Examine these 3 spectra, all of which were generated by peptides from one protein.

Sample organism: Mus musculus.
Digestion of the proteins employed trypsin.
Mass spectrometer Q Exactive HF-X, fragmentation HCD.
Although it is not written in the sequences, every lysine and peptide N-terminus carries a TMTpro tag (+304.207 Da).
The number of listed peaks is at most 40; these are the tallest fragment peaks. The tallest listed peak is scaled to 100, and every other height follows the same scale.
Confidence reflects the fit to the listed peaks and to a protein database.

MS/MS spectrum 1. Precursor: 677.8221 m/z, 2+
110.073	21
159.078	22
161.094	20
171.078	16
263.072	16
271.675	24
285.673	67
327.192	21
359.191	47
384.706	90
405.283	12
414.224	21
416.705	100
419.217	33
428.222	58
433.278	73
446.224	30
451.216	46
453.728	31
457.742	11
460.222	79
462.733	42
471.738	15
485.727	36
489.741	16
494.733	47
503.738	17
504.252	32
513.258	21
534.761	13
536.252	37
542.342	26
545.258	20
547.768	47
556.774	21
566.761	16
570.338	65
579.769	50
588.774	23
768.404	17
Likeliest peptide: QHM[Oxidation]DSSTSAA
Conf.: firm, 99%
Marked peaks:
110.073	21	imm H
159.078	22	n/a
161.094	20	y2
171.078	16	n/a
263.072	16	n/a
271.675	24	n/a
285.673	67	n/a
327.192	21	n/a
359.191	47	n/a
384.706	90	n/a
405.283	12	a1
414.224	21	n/a
416.705	100	n/a
419.217	33	n/a
428.222	58	n/a
433.278	73	b1
446.224	30	n/a
451.216	46	b5-H2O 2+
453.728	31	n/a
457.742	11	n/a
460.222	79	b5 2+
462.733	42	n/a
471.738	15	n/a
485.727	36	n/a
489.741	16	n/a
494.733	47	b6-H2O 2+
503.738	17	b6 2+
504.252	32	n/a
513.258	21	n/a
534.761	13	n/a
536.252	37	n/a
542.342	26	a2
545.258	20	b7-H2O 2+
547.768	47	n/a
556.774	21	n/a
566.761	16	n/a
570.338	65	b2
579.769	50	n/a
588.774	23	b8-H2O 2+
768.404	17	b4-CH4SO

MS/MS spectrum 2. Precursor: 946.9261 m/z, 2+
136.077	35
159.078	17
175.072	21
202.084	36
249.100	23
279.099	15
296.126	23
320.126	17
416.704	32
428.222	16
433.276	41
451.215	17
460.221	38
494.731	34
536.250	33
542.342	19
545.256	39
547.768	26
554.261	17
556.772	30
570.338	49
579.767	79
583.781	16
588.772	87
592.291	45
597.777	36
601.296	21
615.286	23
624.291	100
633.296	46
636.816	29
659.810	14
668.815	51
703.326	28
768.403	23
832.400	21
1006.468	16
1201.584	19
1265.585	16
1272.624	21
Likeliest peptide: QHM[Oxidation]DSSTSAASSSNY
Conf.: firm, 99%
Marked peaks:
136.077	35	imm Y
159.078	17	SA internal
175.072	21	SS internal
202.084	36	SN internal
249.100	23	n/a
279.099	15	y2-NH3
296.126	23	y2
320.126	17	n/a
416.704	32	n/a
428.222	16	n/a
433.276	41	b1
451.215	17	n/a
460.221	38	n/a
494.731	34	n/a
536.250	33	n/a
542.342	19	a2
545.256	39	b7-H2O 2+
547.768	26	n/a
554.261	17	b7 2+
556.772	30	n/a
570.338	49	b2
579.767	79	n/a
583.781	16	n/a
588.772	87	b8-H2O 2+
592.291	45	n/a
597.777	36	b8 2+
601.296	21	n/a
615.286	23	n/a
624.291	100	b9-H2O 2+
633.296	46	b9 2+
636.816	29	n/a
659.810	14	b10-H2O 2+
668.815	51	b10 2+
703.326	28	b11-H2O 2+
768.403	23	b4-CH4SO
832.400	21	b4
1006.468	16	b6
1201.584	19	b9-CH4SO
1265.585	16	b9
1272.624	21	b10-CH4SO

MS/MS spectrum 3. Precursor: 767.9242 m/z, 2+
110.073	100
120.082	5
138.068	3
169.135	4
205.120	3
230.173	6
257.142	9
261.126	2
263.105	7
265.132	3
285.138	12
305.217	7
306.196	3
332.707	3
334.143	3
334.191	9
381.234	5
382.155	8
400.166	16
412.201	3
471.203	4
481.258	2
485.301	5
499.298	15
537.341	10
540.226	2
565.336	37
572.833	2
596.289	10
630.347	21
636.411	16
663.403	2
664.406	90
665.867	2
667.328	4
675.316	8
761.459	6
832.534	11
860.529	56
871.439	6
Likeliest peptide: PYVPVHFDASV
Conf.: firm, 99%
Marked peaks:
110.073	100	imm H
120.082	5	imm F
138.068	3	n/a
169.135	4	n/a
205.120	3	y2
230.173	6	n/a
257.142	9	HF-CO internal
261.126	2	n/a
263.105	7	FD internal
265.132	3	n/a
285.138	12	HF internal
305.217	7	tag ion
306.196	3	n/a
332.707	3	n/a
334.143	3	FDA internal
334.191	9	PVH internal
381.234	5	n/a
382.155	8	n/a
400.166	16	HFD internal
412.201	3	n/a
471.203	4	HFDA internal
481.258	2	PVHF internal
485.301	5	n/a
499.298	15	b6 2+
537.341	10	a2
540.226	2	n/a
565.336	37	b2
572.833	2	b7 2+
596.289	10	PVHFD internal
630.347	21	b8 2+
636.411	16	a3
663.403	2	n/a
664.406	90	b3
665.867	2	b9 2+
667.328	4	PVHFDA internal
675.316	8	y6
761.459	6	b4
832.534	11	a5
860.529	56	b5
871.439	6	y8

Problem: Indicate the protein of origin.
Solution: Ribonuclease pancreatic (RNASE1, P61823, Bos taurus).

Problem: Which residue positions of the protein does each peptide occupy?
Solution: QHMDSSTSAA (37-46), QHMDSSTSAASSSNY (37-51), PYVPVHFDASV (140-150).

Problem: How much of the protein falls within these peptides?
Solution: Coverage = 26/150 residues = 17%.